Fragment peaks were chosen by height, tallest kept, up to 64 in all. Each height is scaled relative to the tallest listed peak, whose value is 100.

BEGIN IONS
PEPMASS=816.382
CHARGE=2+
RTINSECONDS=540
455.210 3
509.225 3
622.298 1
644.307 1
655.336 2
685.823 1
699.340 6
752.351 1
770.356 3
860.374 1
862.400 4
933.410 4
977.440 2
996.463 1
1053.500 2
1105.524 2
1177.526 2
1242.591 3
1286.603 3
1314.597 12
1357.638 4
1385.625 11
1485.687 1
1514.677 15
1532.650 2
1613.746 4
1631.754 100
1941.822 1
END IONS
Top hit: SCAKHKDYPFHAEV
ID confidence: 0.99
Alternative assignments: nothing close
Chemical formula: C73H106N20O21S | Matched intensity: 90% | Bonds covered: 9 of 13
Annotation:
* 509.225 = b5-H2O
* 655.336 = b6
* 699.340 = y6
* 752.351 = b7-H2O
* 770.356 = b7
* 862.400 = y7
* 933.410 = b8
* 977.440 = y8
* 1105.524 = y9
* 1177.526 = b10
* 1242.591 = y10
* 1286.603 = a11
* 1314.597 = b11
* 1357.638 = a12
* 1385.625 = b12
* 1514.677 = b13
* 1631.754 = prec

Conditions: Organism of origin: Mus musculus. The peptides were measured without protease digestion. MS/MS acquired on timsTOF Pro.